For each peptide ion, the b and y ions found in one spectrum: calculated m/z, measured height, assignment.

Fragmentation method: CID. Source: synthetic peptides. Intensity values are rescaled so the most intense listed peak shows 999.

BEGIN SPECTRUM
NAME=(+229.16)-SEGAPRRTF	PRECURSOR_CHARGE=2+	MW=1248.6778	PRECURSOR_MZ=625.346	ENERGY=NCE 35
| peak_mz | RA | Ion |
| :--- | :--- | :--- |
| 267.134 | 20 | y2 |
| 317.202 | 70 | b1 |
| 402.727 | 80 | y7^2 |
| 414.232 | 50 | b6^2 |
| 423.235 | 250 | y3 |
| 446.245 | 529 | b2 |
| 467.249 | 40 | y8^2 |
| 492.283 | 999 | b7^2 |
| 503.266 | 110 | b3 |
| 542.807 | 460 | b8^2 |
| 574.303 | 200 | b4 |
| 579.336 | 60 | y4 |
| 671.356 | 10 | b5 |
| 676.389 | 70 | y5 |
| 747.426 | 20 | y6 |
| 804.448 | 500 | y7 |
| 827.457 | 270 | b6 |
| 933.490 | 20 | y8 |
END SPECTRUM

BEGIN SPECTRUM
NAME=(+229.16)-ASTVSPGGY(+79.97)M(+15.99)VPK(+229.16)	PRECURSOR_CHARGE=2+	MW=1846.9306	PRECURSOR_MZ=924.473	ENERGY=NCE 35
| peak_mz | RA | Ion |
| :--- | :--- | :--- |
| 301.207 | 70 | b1 |
| 376.276 | 90 | y1 |
| 388.239 | 80 | b2 |
| 473.328 | 819 | y2 |
| 489.287 | 230 | b3 |
| 572.397 | 70 | y3 |
| 587.282 | 100 | y8^2 |
| 588.355 | 539 | b4 |
| 630.798 | 20 | y9^2 |
| 675.387 | 999 | b5 |
| 719.432 | 40 | y4 |
| 772.440 | 170 | b6 |
| 829.462 | 80 | b7 |
| 886.483 | 50 | b8 |
| 962.462 | 20 | y5 |
| 1019.483 | 80 | y6 |
| 1076.505 | 500 | y7 |
| 1129.513 | 50 | b9 |
| 1173.558 | 779 | y8 |
| 1260.590 | 270 | y9 |
| 1276.548 | 50 | b10 |
| 1359.658 | 80 | y10 |
| 1375.617 | 370 | b11 |
| 1460.706 | 40 | y11 |
| 1472.669 | 20 | b12 |
| 1547.738 | 80 | y12 |
END SPECTRUM

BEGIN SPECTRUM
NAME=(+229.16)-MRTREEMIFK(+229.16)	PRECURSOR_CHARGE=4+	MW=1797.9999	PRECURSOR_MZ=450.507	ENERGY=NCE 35
| peak_mz | RA | Ion |
| :--- | :--- | :--- |
| 259.160 | 60 | b2^2 |
| 262.176 | 100 | y2^2 |
| 301.839 | 140 | b5^3 |
| 318.718 | 10 | y3^2 |
| 344.853 | 959 | b6^3 |
| 361.211 | 10 | b1 |
| 376.276 | 659 | y1 |
| 387.734 | 80 | b4^2 |
| 388.534 | 619 | b7^3 |
| 394.557 | 10 | y7^3 |
| 426.228 | 529 | b8^3 |
| 428.239 | 40 | y8^3 |
| 475.251 | 220 | b9^3 |
| 480.273 | 20 | y9^3 |
| 517.312 | 140 | b2 |
| 523.344 | 999 | y2 |
| 582.297 | 400 | b7^2 |
| 591.331 | 10 | y7^2 |
| 618.359 | 30 | b3 |
| 636.428 | 130 | y3 |
| 638.839 | 290 | b8^2 |
| 641.855 | 50 | y8^2 |
| 712.373 | 30 | b9^2 |
| 767.469 | 90 | y4 |
| 896.511 | 30 | y5 |
END SPECTRUM